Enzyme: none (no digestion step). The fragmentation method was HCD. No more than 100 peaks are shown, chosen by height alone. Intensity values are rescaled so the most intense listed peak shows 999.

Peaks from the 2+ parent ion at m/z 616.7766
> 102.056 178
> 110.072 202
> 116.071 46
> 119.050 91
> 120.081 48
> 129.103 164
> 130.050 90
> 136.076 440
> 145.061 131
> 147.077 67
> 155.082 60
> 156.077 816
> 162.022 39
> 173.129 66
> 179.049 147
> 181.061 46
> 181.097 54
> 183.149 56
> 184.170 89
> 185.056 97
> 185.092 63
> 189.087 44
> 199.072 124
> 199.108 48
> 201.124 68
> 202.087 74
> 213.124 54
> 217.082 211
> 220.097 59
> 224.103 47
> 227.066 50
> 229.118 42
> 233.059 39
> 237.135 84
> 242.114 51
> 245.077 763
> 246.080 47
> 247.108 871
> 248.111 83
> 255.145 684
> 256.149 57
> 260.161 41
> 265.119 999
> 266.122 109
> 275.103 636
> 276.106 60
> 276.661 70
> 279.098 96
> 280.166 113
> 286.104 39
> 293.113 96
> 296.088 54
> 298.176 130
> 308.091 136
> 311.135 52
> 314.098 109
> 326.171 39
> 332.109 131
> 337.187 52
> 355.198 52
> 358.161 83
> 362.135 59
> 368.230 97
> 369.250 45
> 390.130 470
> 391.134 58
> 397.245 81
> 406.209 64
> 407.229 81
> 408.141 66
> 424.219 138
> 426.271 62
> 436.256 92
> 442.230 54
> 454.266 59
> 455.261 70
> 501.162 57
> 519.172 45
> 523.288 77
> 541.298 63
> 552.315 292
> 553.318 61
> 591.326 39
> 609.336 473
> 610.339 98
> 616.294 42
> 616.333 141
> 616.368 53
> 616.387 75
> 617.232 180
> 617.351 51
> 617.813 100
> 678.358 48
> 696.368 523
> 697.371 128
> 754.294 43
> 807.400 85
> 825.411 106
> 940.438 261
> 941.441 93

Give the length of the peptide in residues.
The peptide has 11 residues.

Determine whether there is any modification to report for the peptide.
No modification to report.

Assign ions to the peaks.
156.077 is y1 +H; 255.145 is y2 +V; 368.230 is y3 +I; 455.261 is y4 +S; 552.315 is y5 +P; 276.661 is y5^2+; 609.336 is y6 +G; 696.368 is y7 +S; 825.411 is y8 +E; 940.438 is y9 +D; 293.113 is b2 +EY; 408.141 is b3 +D; 237.135 is y2-18; 591.326 is y6-18; 678.358 is y7-18; 807.400 is y8-18; 275.103 is b2-18; 390.130 is b3-18; 519.172 is b4-18; 102.056 is a1; 265.119 is a2; 145.061 is int. SG; 155.082 is int. GP; 173.129 is int. SI-28; 185.092 is int. PS; 189.087 is int. ES-28; 199.072 is int. ES-18; 201.124 is int. SI; 217.082 is int. ES; 224.103 is int. SGP-18; 227.066 is int. DE-18; 242.114 is int. SGP; 245.077 is int. DE; 279.098 is int. YD; 280.166 is int. PSI-18; 298.176 is int. PSI; 314.098 is int. DES-18; 332.109 is int. DES; 355.198 is int. GPSI; 397.245 is int. PSIV; 110.072 is H immonium; 136.076 is Y immonium; 246.080 is int. DE isotope; 256.149 is y2 isotope; 266.122 is a2 isotope; 276.106 is b2-18 isotope; 391.134 is b3-18 isotope; 553.318 is y5 isotope; 610.339 is y6 isotope; 697.371 is y7 isotope; 941.441 is y9 isotope

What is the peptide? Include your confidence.
EYDESGPSIVH 99%

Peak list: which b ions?
b2 and b3.

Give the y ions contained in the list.
y1, y2, y3, y4, y5, y6, y7, y8 and y9.

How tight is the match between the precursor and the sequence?
Expected m/z 616.7751; deviation +2.4 ppm.